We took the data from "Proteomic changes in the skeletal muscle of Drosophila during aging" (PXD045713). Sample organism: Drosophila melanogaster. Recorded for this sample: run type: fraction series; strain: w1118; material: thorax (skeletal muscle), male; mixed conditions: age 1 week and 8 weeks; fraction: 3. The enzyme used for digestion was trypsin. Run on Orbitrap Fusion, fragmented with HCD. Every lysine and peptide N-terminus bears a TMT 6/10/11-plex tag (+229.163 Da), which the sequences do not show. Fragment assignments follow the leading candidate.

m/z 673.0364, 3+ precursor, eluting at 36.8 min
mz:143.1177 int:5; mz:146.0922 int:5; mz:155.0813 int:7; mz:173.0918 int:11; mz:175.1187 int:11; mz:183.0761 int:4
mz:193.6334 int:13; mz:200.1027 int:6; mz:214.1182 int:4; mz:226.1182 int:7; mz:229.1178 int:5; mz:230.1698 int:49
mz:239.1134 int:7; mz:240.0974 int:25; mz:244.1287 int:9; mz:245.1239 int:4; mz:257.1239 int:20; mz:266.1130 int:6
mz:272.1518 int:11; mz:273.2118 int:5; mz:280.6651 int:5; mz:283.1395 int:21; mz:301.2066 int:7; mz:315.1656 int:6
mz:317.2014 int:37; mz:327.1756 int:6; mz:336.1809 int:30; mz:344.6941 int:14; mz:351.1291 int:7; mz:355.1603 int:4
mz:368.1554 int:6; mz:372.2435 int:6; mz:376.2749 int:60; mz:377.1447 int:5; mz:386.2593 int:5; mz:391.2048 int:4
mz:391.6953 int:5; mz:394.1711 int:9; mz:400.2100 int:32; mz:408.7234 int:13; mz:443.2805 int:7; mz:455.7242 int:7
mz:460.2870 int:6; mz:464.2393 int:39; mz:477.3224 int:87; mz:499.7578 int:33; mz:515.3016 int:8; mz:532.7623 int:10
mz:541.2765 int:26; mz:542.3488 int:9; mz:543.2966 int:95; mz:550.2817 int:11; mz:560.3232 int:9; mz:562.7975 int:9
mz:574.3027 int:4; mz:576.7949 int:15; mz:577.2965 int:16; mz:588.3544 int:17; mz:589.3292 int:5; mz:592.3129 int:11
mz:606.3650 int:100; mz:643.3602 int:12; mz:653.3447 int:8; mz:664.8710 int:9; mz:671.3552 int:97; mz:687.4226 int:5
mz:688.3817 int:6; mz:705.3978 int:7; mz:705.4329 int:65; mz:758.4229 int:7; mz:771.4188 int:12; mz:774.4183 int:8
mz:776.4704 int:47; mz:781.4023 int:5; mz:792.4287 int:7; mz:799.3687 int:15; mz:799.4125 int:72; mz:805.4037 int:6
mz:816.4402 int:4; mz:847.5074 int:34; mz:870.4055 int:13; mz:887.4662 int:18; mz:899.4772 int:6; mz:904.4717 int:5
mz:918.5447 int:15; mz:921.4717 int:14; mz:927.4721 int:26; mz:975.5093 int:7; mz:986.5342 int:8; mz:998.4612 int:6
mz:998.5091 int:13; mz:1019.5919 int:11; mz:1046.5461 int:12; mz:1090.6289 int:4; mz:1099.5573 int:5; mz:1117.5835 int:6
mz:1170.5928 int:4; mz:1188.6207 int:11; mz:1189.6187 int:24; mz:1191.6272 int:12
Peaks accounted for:
606.3650	y3+
671.3552	b4+
543.2966	b3+
477.3224	y2+
799.4125	b5+
705.4329	y4+
376.2749	y1+
230.1698	cleaved tag
776.4704	y5+
317.2014	b1+
847.5074	y6+
927.4721	b6+
257.1239	QQ internal
588.3544	y3-H2O+
918.5447	y7+
998.5091	b7+
643.3602	a4+
771.4188	a5+
1019.5919	y8+
173.0918	AT internal
244.1287	ATA internal
664.8710	y11-H2O++
515.3016	a3+
653.3447	b4-H2O+
155.0813	AT-H2O internal
226.1182	ATA-H2O internal
315.1656	ATAA internal
200.1027	QA internal
899.4772	a6+
229.1178	VE internal
386.2593	a2+
1099.5573	b8+
687.4226	y4-H2O+
781.4023	b5-H2O+
355.1603	PEQ internal
1170.5928	b9+
1090.6289	y9+
214.1182	AAA internal
Ranking:
- SPEQQQATAAAVETK, near certain, 99%
Error: -1.0 ppm
Share of listed intensity explained: 59%
Species: Drosophila melanogaster
Order taken from the database: P2-E3